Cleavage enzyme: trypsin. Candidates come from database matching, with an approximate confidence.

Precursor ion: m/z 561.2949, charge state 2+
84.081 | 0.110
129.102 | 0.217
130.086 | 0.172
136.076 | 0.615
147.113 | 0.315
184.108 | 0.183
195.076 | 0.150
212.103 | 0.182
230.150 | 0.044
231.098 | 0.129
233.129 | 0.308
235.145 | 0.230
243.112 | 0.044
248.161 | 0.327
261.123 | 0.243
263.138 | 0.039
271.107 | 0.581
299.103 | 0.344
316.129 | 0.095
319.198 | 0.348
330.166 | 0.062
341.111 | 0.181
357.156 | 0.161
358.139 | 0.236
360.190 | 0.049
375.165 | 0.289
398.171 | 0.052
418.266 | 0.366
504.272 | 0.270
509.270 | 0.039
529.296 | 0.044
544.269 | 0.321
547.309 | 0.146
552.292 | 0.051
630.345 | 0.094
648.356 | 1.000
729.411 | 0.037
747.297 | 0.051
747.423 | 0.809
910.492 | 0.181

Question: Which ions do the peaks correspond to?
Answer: 147.11 -> y1 +K | 248.16 -> y2 +T | 319.20 -> y3 +A | 418.27 -> y4 +V | 547.31 -> y5 +E | 648.36 -> y6 +T | 747.42 -> y7 +V | 910.49 -> y8 +Y | 504.27 -> y9++ +P | 212.10 -> b2 +NP | 375.17 -> b3 +Y | 129.10 -> y1-H2O | 130.09 -> y1-NH3 | 230.15 -> y2-H2O | 529.30 -> y5-H2O | 630.35 -> y6-H2O | 729.41 -> y7-H2O | 195.08 -> b2-NH3 | 357.16 -> b3-H2O | 358.14 -> b3-NH3 | 184.11 -> a2 | 552.29 -> precursor-H2O++ | 231.10 -> int. TE | 233.13 -> int. PY-CO | 235.15 -> int. YV-CO | 261.12 -> int. PY | 263.14 -> int. YV | 330.17 -> int. VTE | 360.19 -> int. PYV | 84.08 -> immonium K-NH3 | 136.08 -> immonium Y

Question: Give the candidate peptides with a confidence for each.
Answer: NPYVTEVATK, probability 99%

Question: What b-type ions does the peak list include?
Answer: b2 and b3.

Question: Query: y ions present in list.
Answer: y1, y2, y3, y4, y5, y6, y7, y8 and y9.

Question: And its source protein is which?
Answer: Nickel-dependent hydrogenase large subunit (EGM89_00825, A0AB74KMF6, Helicobacter pylori), residues 403 to 412; the same sequence is also encoded elsewhere (other genes: 33).

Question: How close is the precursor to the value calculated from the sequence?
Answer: The expected m/z is 561.2955, making the error -1.1 ppm.